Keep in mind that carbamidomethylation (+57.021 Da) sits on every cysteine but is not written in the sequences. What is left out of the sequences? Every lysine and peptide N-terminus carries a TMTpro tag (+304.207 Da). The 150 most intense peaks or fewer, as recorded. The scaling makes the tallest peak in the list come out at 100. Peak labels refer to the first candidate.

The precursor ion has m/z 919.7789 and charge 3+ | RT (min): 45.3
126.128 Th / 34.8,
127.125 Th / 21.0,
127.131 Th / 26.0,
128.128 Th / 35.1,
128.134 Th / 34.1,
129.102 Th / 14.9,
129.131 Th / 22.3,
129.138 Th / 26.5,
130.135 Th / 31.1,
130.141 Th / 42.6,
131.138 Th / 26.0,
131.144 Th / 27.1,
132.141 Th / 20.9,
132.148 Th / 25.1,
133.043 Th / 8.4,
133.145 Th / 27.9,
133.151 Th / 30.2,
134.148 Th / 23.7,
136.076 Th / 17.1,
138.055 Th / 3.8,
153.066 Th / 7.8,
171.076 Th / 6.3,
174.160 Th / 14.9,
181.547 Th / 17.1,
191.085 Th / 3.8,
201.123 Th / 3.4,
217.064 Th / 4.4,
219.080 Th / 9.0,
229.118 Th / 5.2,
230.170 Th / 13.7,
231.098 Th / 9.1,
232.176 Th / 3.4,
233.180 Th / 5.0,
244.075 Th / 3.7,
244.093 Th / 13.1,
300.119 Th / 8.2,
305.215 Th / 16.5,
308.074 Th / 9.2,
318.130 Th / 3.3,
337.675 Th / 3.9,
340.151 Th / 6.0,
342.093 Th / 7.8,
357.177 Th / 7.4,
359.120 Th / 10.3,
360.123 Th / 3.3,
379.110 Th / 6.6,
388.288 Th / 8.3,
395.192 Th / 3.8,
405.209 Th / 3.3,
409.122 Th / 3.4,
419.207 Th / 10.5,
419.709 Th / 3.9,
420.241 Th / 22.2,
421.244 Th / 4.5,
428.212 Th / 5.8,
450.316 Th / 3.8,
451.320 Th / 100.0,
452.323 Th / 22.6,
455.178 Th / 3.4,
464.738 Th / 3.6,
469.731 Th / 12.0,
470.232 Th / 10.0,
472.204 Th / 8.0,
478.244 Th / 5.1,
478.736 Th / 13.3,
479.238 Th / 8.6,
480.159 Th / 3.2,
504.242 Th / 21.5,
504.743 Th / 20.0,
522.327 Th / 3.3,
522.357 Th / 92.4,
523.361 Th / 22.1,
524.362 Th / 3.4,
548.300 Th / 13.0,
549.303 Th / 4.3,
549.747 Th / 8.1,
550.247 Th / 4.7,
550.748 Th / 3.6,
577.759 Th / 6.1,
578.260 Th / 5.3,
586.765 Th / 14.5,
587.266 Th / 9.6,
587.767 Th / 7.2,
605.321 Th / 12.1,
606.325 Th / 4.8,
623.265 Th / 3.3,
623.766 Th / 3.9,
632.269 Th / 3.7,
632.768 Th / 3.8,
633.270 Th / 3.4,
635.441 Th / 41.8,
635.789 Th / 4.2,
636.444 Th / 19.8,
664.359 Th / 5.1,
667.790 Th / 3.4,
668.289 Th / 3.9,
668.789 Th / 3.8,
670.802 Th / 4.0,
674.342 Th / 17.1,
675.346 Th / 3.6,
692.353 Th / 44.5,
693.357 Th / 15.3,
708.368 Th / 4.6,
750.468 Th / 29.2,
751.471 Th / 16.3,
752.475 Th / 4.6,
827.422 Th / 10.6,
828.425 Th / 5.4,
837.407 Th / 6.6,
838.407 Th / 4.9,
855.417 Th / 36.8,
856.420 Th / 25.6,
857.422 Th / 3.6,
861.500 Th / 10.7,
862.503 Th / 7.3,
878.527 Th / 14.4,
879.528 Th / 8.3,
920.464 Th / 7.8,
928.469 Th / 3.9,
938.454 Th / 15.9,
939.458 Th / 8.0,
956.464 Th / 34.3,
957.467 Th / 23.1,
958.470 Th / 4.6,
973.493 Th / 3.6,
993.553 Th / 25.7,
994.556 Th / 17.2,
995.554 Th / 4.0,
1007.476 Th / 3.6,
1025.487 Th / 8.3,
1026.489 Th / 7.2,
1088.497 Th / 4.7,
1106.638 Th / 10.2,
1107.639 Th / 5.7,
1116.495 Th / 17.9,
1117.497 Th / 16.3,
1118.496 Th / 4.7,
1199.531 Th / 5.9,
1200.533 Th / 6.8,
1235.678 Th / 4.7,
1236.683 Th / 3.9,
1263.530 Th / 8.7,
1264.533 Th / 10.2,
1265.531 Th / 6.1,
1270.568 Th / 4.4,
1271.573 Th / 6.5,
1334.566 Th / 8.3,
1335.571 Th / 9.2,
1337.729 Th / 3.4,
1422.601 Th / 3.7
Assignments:
451.32 y1
522.36 y2
692.35 b4
130.14 tag reporter
635.44 y3
855.42 b5
128.13 tag reporter
126.13 tag reporter
956.46 b6
128.13 tag reporter
130.14 tag reporter
133.15 tag reporter
750.47 y4
133.15 tag reporter
131.14 tag reporter
129.14 tag reporter
131.14 tag reporter
127.13 tag reporter
993.55 y6
856.42 b5 iso1
132.15 tag reporter
134.15 tag reporter
957.47 b6 iso1
452.32 y1 iso1
129.13 tag reporter
420.24 b1
523.36 y2 iso1
127.13 tag reporter
132.14 tag reporter
636.44 y3 iso1
1116.50 b7
994.56 y6 iso1
136.08 immonium Y
674.34 b4-H2O
305.22 whole tag
1117.50 b7 iso1
751.47 y4 iso1
938.45 b6-H2O
693.36 b4 iso1
878.53 y5
244.09 internal DQ
548.30 b2
605.32 b3
861.50 y5-NH3
827.42 a5
359.12 internal DQD
1106.64 y7
1264.53 b8 iso1
1335.57 b9 iso1
308.07 internal CM(ox)
231.10 internal TE
219.08 internal M(ox)A
1263.53 b8
133.04 immonium C(cam)
879.53 y5 iso1
1334.57 b9
300.12 internal STE-H2O
472.20 internal LDQD
939.46 b6-H2O iso1
357.18 internal LDQ
862.50 y5-NH3 iso1
1200.53 b8-CH4SO iso1
379.11 internal CM(ox)A
837.41 b5-H2O
1271.57 b9-CH4SO iso1
1265.53 b8 iso2
1199.53 b8-CH4SO
428.21 internal QDLA
1107.64 y7 iso1
828.43 a5 iso1
229.12 internal LD
664.36 a4
838.41 b5-H2O iso1
606.33 b3 iso1
1088.50 a7
1118.50 b7 iso2
1235.68 y8
752.48 y4 iso2
958.47 b6 iso2
421.24 b1 iso1
1270.57 b9-CH4SO
549.30 b2 iso1
995.55 y6 iso2
928.47 a6
1236.68 y8 iso1
191.09 internal M(ox)A-CO
675.35 b4-H2O iso1
857.42 b5 iso2
409.12 internal TCM(ox)
201.12 internal LD-CO
524.36 y2 iso2
318.13 internal STE
360.12 internal DQD iso1
480.16 internal TCM(ox)A
Putative IDs:
1. DQGSYTCM(ox)ASTELDQDLAK (near certain)
Modified residues: oxidation on M8; Calculated mass: 2756.3130 Da; Precursor mass error: +0.7 ppm; Backbone bonds with an ion: 17 of 18; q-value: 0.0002; From protein: Neurofascin (Nfasc, Q810U3); Neutral mass: 2756.315 Da; Order not fixed by the main ion series: S10-T11

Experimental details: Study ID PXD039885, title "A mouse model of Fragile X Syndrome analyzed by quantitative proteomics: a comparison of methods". Organism: Mus musculus. Experimental condition: material: cerebellum; tmt mix: wild type and Fmr1 knockout. The sample was digested using trypsin. Fragmentation: HCD; instrument: Orbitrap Eclipse.